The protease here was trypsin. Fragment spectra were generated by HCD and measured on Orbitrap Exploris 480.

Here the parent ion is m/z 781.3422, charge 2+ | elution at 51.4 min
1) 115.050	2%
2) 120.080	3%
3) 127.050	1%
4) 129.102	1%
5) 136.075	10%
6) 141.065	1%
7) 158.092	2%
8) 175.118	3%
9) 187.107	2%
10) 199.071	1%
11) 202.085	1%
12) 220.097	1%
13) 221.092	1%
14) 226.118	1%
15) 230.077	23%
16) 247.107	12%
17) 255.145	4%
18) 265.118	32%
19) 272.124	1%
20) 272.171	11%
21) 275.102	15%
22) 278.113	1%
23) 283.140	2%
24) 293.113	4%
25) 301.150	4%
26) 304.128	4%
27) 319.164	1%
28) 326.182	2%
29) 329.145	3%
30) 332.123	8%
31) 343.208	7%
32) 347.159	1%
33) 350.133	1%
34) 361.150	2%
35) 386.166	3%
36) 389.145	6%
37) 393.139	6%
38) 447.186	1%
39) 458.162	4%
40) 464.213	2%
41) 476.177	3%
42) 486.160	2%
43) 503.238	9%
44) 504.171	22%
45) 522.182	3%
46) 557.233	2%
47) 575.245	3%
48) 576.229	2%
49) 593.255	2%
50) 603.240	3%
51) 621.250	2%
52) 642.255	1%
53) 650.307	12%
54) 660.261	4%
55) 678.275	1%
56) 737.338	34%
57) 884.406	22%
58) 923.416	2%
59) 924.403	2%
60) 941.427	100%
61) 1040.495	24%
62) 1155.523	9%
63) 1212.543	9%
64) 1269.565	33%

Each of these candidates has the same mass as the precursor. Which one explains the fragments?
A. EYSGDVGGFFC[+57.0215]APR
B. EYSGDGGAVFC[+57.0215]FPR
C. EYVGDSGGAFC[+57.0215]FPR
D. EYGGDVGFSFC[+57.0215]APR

Choose D, EYGGDVGFSFC[+57.0215]APR. Totals of matched b and y ions: 7 for A, 4 for B, 5 for C and 17 for D.

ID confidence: near certain
Peak identities: 941.427 y8; 737.338 y6; 1269.565 y12; 265.118 a2; 1040.495 y9; 230.077 internal GGD; 504.171 b5-H2O; 884.406 y7; 275.102 b2-H2O; 650.307 y5; 272.171 y2; 136.075 immonium Y; 1212.543 y11; 1155.523 y10; 503.238 y4; 332.123 b3-H2O; 343.208 y3; 389.145 b4-H2O; 393.139 internal YGGD; 293.113 b2; 255.145 y2-NH3; 660.261 b7-H2O; 329.145 internal GGDV; 603.240 b6-H2O; 120.080 immonium F; 522.182 b5; 175.118 y1; 621.250 b6; 593.255 a6; 326.182 y3-NH3; 115.050 internal GG; 158.092 y1-NH3; 923.416 y8-H2O; 924.403 y8-NH3; 221.092 internal YG; 678.275 b7; 272.124 internal GDV; 278.113 internal YGG; 350.133 b3